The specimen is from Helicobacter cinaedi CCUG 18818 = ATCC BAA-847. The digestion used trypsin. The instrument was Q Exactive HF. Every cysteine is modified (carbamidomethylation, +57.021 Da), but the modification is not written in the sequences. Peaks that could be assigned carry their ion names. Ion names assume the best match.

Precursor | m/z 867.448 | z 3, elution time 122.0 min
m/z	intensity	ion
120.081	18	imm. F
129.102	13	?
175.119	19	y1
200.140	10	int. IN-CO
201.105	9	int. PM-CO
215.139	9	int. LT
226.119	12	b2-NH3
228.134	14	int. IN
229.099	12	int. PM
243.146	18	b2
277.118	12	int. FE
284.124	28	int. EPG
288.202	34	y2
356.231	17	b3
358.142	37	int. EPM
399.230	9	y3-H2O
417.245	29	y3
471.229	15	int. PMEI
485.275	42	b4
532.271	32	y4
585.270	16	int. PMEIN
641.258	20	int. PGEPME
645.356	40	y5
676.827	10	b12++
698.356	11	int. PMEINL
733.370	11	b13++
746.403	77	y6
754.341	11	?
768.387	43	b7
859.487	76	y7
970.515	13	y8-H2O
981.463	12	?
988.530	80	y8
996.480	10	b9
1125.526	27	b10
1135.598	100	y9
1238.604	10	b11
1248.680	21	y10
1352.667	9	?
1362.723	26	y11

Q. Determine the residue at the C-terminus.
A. Arginine (R).

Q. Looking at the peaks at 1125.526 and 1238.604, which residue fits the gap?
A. With a residue mass of 113.084, leucine or isoleucine (L/I) matches the gap of 113.078.

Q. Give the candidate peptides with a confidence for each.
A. NKIEPGEPMEINLFELTLDEIR (confidence 99%)